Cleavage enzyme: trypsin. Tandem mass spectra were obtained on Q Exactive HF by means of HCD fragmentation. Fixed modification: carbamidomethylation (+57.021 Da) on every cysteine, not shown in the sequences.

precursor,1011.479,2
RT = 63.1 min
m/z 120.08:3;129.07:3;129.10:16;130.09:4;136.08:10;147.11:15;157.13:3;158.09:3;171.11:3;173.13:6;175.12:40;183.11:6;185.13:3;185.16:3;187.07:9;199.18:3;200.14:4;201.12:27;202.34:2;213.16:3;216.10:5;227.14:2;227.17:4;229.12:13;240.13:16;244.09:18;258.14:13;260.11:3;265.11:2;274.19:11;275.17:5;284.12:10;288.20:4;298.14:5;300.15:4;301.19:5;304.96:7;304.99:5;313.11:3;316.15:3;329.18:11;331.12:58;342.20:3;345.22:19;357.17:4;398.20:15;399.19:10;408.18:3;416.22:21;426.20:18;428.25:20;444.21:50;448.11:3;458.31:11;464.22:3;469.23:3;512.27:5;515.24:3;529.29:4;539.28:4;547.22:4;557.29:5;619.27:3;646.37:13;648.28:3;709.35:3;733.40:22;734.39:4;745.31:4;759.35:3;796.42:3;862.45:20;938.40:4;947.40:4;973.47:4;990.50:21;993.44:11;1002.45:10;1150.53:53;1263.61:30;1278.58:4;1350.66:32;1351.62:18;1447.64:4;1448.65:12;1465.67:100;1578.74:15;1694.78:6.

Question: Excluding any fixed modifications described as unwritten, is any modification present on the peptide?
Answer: Yes, it has deamidation on N7.

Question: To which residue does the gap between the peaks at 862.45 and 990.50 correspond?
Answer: Measured gap 128.05 versus residue mass 128.06: a match to glutamine (Q).

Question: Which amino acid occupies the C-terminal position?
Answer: Arginine, R.

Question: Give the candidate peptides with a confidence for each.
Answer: ISGADIN(deam)SICQESGMLAVR
Match probability: 0.95

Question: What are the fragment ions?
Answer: 129.07 = internal GA | 157.13 = internal LA-28 | 158.09 = y1-17 | 171.11 = internal AV | 173.13 = a2 | 175.12 = y1 | 183.11 = b2-18 | 185.13 = internal LA | 187.07 = internal AD | 201.12 = b2 | 216.10 = internal SGA | 229.12 = internal DI | 240.13 = b3-18 | 244.09 = internal GAD | 258.14 = b3 | 274.19 = y2 | 298.14 = internal IN(deam)S-18 | 300.15 = internal ADI | 301.19 = a4 | 316.15 = internal IN(deam)S | 329.18 = b4 | 331.12 = internal SGAD | 345.22 = y3 | 357.17 = internal GADI | 426.20 = b5-18 | 444.21 = b5 | 458.31 = y4 | 529.29 = a6 | 539.28 = b6-18 | 557.29 = b6 | 646.37 = y6 | 733.40 = y7 | 759.35 = b8 | 862.45 = y8 | 973.47 = y9-17 | 990.50 = y9 | 1150.53 = y10 | 1263.61 = y11 | 1350.66 = y12 | 1448.65 = y13-17 | 1465.67 = y13

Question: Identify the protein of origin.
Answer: 26S proteasome regulatory subunit 6B (Psmc4, P54775), residues 370 to 388.

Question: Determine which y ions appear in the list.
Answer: y1, y2, y3, y4, y6, y7, y8, y9, y10, y11, y12 and y13.